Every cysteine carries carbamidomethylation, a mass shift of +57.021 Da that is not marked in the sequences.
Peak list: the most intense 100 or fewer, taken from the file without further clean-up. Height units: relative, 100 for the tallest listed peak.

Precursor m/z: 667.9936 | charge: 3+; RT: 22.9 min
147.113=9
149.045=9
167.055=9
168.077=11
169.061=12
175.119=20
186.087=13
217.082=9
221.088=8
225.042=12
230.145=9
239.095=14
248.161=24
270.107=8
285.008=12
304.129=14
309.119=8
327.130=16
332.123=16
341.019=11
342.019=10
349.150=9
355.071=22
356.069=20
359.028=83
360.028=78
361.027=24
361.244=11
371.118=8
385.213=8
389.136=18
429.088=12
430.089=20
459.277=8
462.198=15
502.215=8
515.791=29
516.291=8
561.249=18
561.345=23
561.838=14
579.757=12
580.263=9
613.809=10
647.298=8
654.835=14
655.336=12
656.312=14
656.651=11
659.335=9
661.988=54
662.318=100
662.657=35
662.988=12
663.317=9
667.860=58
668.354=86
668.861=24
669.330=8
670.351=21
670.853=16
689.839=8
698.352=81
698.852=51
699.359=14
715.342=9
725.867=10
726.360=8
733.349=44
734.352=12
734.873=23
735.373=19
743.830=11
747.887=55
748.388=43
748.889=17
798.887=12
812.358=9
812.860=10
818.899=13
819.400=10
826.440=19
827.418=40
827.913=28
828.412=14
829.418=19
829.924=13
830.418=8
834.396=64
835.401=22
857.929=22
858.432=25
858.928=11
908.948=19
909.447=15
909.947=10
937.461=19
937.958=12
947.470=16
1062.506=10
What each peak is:
ion	m/z
y1	147.113
b2-H2O	168.077
b2-NH3	169.061
b2	186.087
y2	248.161
internal-DGP	270.107
b3-NH3	332.123
b3	349.150
y3	361.244
y7++	385.213
b10-H2O++	579.757
b10-H2O++ M+1	580.263
y11++	613.809
precursor-H2O+++	661.988
precursor-NH3+++	662.318
precursor-NH3+++ M+1	662.657
precursor-NH3+++ M+2	662.988
precursor-NH3+++ M+3	663.317
y12++	670.351
y12++ M+1	670.853
y13-H2O++	725.867
y13-NH3++	726.360
y13++	734.873
y13++ M+1	735.373
b14-H2O++	743.830
b15-H2O++	812.358
b15-NH3++	812.860
y15-NH3++	818.899
y15-NH3++ M+1	819.400
y8	826.440
y15++	827.418
y15++ M+1	827.913
y15++ M+2	828.412
y16++	908.948
y16++ M+1	909.447
y16++ M+2	909.947
y17++	937.461
y17++ M+1	937.958
Possible peptides: {"QGYGQEIREDGPSSHLTK": "very strong, 99%"}
Modified residues: none
Chemical formula: C84H132N26O31
Bonds covered: 11 of 17
Protein: Phospho-N-acetylmuramoyl-pentapeptide-transferase (mraY, Q0RNP4)
Residues: 29-46
Organism: Frankia alni
Order not fixed by the main ion series: G4-Q5, R8-D10, P12-H15

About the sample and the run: Derived from Frankia alni ACN14a. Conditions of this sample: strain: ACN14a. The peptides come from proteins digested with trypsin. Data were collected on Q Exactive.